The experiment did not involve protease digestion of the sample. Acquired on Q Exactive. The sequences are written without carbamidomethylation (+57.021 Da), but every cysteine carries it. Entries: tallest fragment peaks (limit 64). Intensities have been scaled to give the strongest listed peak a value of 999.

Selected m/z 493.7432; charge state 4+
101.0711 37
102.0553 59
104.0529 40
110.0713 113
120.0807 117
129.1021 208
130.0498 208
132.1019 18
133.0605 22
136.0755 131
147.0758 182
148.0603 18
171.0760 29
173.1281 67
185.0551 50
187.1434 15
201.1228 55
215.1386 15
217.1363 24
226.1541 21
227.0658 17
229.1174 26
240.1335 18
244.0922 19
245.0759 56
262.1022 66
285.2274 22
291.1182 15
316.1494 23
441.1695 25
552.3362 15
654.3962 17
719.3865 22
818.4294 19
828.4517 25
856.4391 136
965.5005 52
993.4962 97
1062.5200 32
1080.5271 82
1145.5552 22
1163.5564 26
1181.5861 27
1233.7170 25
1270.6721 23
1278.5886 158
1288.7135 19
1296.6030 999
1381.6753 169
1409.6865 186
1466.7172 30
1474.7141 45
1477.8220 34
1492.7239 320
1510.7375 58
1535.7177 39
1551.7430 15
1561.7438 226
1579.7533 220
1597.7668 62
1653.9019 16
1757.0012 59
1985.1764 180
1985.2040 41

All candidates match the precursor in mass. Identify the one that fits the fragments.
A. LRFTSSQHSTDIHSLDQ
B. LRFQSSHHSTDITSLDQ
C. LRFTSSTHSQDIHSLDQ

B = LRFQSSHHSTDITSLDQ.

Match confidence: 99%
Interpreted peaks: {"immonium Q": 101.07, "immonium H": 110.07, "immonium F": 120.08, "y1-NH3": 130.05, "y1": 147.08, "int. SL-CO": 173.13, "int. IT-CO": 187.14, "int. SL": 201.12, "int. IT": 215.14, "int. DI": 229.12, "y2-H2O": 244.09, "y2-NH3": 245.08, "y2": 262.10, "int. SLD": 316.15, "int. HSTD": 441.17, "b6": 719.39, "b7": 856.44, "a8": 965.50, "b8": 993.50, "b9-H2O": 1062.52, "b9": 1080.53, "b10-H2O": 1163.56, "b10": 1181.59, "b11-H2O": 1278.59, "b11": 1296.60, "b12": 1409.69, "b13-H2O": 1492.72, "b13": 1510.74, "b14-H2O": 1579.75, "b14": 1597.77}